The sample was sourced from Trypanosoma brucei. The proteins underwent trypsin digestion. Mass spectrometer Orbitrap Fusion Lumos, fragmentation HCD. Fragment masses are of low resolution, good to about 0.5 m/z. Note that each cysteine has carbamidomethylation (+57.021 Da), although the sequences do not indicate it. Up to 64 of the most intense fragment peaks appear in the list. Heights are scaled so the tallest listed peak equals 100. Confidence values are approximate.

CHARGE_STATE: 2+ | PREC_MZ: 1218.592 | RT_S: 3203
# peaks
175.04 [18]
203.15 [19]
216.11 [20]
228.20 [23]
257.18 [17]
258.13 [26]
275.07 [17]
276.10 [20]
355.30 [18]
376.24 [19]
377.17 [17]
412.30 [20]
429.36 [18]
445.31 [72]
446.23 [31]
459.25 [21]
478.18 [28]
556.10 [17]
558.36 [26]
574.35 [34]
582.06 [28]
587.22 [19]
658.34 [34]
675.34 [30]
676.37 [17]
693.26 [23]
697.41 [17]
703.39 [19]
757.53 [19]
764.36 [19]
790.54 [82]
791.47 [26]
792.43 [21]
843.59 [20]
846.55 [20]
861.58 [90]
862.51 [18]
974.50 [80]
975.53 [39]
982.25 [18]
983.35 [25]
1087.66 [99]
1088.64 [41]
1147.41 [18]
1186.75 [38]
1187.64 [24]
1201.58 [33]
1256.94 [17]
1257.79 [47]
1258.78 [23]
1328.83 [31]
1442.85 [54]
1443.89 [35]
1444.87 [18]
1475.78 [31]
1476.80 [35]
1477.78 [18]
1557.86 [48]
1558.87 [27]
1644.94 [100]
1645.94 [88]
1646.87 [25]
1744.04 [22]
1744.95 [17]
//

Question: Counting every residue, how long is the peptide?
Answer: The peptide is 24 residues long.

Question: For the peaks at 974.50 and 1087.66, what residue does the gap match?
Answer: The gap is 113.16, which matches leucine or isoleucine (L/I), residue mass 113.08.

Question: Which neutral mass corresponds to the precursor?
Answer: 2435.169 Da. Working: subtract the proton mass 1.00728 from the m/z, then multiply by 2.

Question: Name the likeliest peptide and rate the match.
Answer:
- TTDCSQVSDGGAAVILASEEGLQK (99%)

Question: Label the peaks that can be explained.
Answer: {"175.04": "a2", "203.15": "b2", "257.18": "y2-H2O", "258.13": "y2-NH3", "445.31": "y4", "478.18": "b4", "574.35": "y5", "675.34": "b6-H2O", "693.26": "b6", "703.39": "y6", "764.36": "a7", "790.54": "y7", "791.47": "y7 isotope", "861.58": "y8", "862.51": "y8 isotope", "974.50": "y9", "975.53": "y9 isotope", "1087.66": "y10", "1088.64": "y10 isotope", "1186.75": "y11", "1187.64": "y11 isotope", "1257.79": "y12", "1258.78": "y12 isotope", "1328.83": "y13", "1442.85": "y15", "1443.89": "y15 isotope", "1557.86": "y16", "1558.87": "y16 isotope", "1644.94": "y17", "1645.94": "y17 isotope", "1646.87": "b17", "1744.04": "y18", "1744.95": "y18 isotope"}